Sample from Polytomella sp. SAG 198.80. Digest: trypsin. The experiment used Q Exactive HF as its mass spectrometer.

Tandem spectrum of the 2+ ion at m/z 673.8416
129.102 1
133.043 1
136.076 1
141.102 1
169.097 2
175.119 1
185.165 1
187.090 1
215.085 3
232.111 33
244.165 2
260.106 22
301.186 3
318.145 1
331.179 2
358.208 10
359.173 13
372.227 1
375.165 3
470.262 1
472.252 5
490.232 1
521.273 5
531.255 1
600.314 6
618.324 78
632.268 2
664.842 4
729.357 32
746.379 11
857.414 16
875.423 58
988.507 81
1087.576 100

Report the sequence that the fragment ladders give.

The precursor, m/z 673.8416 with charge state 2+, has neutral mass 1345.669 Da.

y-ion series, C-terminus onward, starting at 19.018 (water plus a proton):
y2 244.165: +225.147 = a gap that fits K + P (order open)
y3 301.186: +57.021 = G
y4 358.208: +57.022 = G
y5 521.273: +163.065 = Y
y6 618.324: +97.051 = P
y7 746.379: +128.055 = Q
y8 875.423: +129.044 = E
y9 988.507: +113.084 = L/I
y10 1087.576: +99.069 = V
From the last y ion to the whole peptide (MH+): 259.10 = a gap that fits C(+57.02) + V, or M + Q (order open)

The b ladder begins at 1.007 (a proton) and is read from the N-terminus:
b2 260.106: +259.099 = a gap that fits C(+57.02) + V, or M + Q (order open)
b3 359.173: +99.067 = V
b? 729.357: +370.184 = a stretch that the mass alone does not identify

Sequence with mass gaps: [259.099]VLEQPYGG[225.147]. Mass does not tell L from I, so L stands for either.

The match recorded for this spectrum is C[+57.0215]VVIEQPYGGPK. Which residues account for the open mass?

259.099: C[+57.0215]V, 259.099 by calculation
225.147: PK, 225.148 by calculation
Peptide mass: 1345.670 Da (calculated).

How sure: 99%
Peaks accounted for:
- y2, 244.17
- y3, 301.19
- y4, 358.21
- y5, 521.27
- y6, 618.32
- y7, 746.38
- y8, 875.42
- y9, 988.51
- y10, 1087.58
- b2, 260.11
- b3, 359.17
- b6, 729.36
- y1-H2O, 129.10
- y8-H2O, 857.41
- a1, 133.04
- a2, 232.11
- a3, 331.18
- p-H2O²⁺, 664.84
- internal PYG, 318.15
- internal PYGG, 375.17
- internal VIEQ, 470.26
- imm. Y, 136.08